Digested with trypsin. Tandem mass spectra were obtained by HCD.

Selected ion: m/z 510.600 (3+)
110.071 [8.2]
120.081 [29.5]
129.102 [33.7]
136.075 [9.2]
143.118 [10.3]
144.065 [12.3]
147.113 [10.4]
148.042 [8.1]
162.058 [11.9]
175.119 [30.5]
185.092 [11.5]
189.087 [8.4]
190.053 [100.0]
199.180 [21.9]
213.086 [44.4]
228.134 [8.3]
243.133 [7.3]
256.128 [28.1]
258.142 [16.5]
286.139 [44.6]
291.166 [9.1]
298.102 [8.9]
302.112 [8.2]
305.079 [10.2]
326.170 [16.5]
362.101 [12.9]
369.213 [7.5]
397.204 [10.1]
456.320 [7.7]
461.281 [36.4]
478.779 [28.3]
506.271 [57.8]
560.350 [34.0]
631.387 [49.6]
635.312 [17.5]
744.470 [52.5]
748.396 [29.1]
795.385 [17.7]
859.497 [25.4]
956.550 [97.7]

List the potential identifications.
(ac)-M(ox)DGIVPDIAVGTKR, probability 0.90

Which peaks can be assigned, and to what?
y1 175.119, y4 461.281, y5 560.350, y6 631.387, y7 744.470, y8 859.497, y9 956.550, y9^2+ 478.779, b1 190.053, b2 305.079, b3 362.101, b3-64 298.102, a1 162.058, internal-PD-28 185.092, internal-PD 213.086, internal-AVG 228.134, internal-VGT 258.142, internal-DGI 286.139, internal-PDI 326.170, internal-PDIA 397.204

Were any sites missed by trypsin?
1 left uncut: after K13.

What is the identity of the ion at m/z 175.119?
The peak at m/z 175.119 is y1: the last residue (R), charge 1+.

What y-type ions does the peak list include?
y1, y4, y5, y6, y7, y8 and y9.

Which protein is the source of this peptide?
Polypyrimidine tract-binding protein 1 (PTBP1, P26599), residues 1 to 14.